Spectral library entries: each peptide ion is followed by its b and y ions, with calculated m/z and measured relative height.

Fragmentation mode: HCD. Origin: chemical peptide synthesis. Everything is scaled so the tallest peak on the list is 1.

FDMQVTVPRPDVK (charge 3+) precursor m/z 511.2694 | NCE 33
147.113 / 0.392 = y1 | 246.181 / 0.609 = y2 | 263.103 / 0.463 = b2 | 356.211 / 0.067 = y6^2 | 394.143 / 0.049 = b3 | 405.745 / 0.028 = y7^2 |
456.269 / 0.037 = y8^2 | 458.261 / 0.050 = y4 | 505.803 / 0.095 = y9^2 | 522.202 / 0.047 = b4 | 569.833 / 0.045 = y10^2 | 586.300 / 0.019 = b10^2 |
614.362 / 0.037 = y5 | 621.270 / 0.018 = b5 | 635.353 / 0.066 = y11^2 | 692.866 / 0.032 = y12^2 | 711.415 / 1.000 = y6 | 810.483 / 0.248 = y7 |
911.531 / 0.971 = y8 | 1010.599 / 0.536 = y9 | 1138.658 / 0.056 = y10

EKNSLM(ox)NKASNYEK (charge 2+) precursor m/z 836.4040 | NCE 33
147.113 / 1.000 = y1 | 258.145 / 0.262 = b2 | 276.155 / 0.256 = y2 | 372.188 / 0.129 = b3 | 459.220 / 0.124 = b4 | 481.242 / 0.238 = b8^2 |
961.477 / 0.579 = b8 | 1032.514 / 0.398 = b9 | 1119.546 / 0.535 = b10

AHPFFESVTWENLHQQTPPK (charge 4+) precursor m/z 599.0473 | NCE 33
147.113 / 0.152 = y1 | 171.113 / 0.092 = y3^2 | 209.103 / 0.416 = b2 | 244.166 / 0.267 = y2 | 306.156 / 0.044 = b3 | 341.218 / 1.000 = y3 |
408.687 / 0.028 = b7^2 | 418.225 / 0.064 = y7^2 | 442.266 / 0.104 = y4 | 453.224 / 0.165 = b4 | 493.584 / 0.049 = y12^3 | 531.788 / 0.060 = y9^2 |
570.325 / 0.049 = y5 | 596.309 / 0.225 = y10^2 | 600.293 / 0.165 = b5 | 689.349 / 0.305 = y11^2 | 698.383 / 0.114 = y6 | 729.336 / 0.233 = b6 |
739.873 / 0.475 = y12^2 | 789.407 / 0.062 = y13^2 | 816.367 / 0.268 = b7 | 832.923 / 0.052 = y14^2 | 835.442 / 0.273 = y7 | 897.444 / 0.111 = y15^2 |
948.526 / 0.062 = y8 | 1062.569 / 0.128 = y9 | 1191.612 / 0.119 = y10